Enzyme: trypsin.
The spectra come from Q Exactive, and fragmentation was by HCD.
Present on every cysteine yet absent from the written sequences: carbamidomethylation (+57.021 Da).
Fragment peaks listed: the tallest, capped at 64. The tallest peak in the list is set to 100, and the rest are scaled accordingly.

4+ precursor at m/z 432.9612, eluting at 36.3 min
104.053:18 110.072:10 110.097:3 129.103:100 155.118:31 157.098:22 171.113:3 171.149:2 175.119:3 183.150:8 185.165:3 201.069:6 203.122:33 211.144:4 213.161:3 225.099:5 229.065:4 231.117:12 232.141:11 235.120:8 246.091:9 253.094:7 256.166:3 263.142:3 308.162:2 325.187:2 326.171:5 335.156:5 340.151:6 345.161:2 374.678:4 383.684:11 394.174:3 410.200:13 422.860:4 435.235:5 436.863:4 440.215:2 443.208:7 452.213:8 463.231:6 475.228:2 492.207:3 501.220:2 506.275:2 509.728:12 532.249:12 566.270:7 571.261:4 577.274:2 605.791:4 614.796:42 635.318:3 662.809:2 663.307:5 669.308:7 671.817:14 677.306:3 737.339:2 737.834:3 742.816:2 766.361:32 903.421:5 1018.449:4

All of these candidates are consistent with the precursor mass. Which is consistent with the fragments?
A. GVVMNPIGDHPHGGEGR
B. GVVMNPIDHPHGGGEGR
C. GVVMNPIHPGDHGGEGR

B

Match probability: 0.99
Peak assignments: {"y1 +R": 175.119, "y2 +G": 232.141, "y5 +GGE": 475.228, "y6 +G": 532.249, "y7 +H": 669.308, "y7^2": 335.156, "y8 +P": 766.361, "y8^2": 383.684, "y9 +H": 903.421, "y9^2": 452.213, "y10 +D": 1018.449, "y10^2": 509.728, "y10^3": 340.151, "y11^2 +I": 566.270, "y12^2 +P": 614.796, "y12^3": 410.200, "y13^2 +N": 671.817, "y14^2 +M": 737.339, "b2 +GV": 157.098, "b3 +V": 256.166, "y8-H2O^2": 374.678, "y9-H2O^2": 443.208, "y12-H2O^2": 605.791, "y13-H2O^2": 662.809, "y13-NH3^2": 663.307, "a2": 129.103, "internal-PI-CO": 183.150, "internal-VM-CO": 203.122, "internal-PI": 211.144, "internal-DH-CO": 225.099, "internal-VM": 231.117, "internal-HP": 235.120, "internal-MN": 246.091, "internal-DH": 253.094, "internal-NPI": 325.187, "internal-PID": 326.171, "internal-VMN": 345.161, "internal-NPID": 440.215, "internal-PIDH": 463.231, "immonium M": 104.053, "immonium H": 110.072}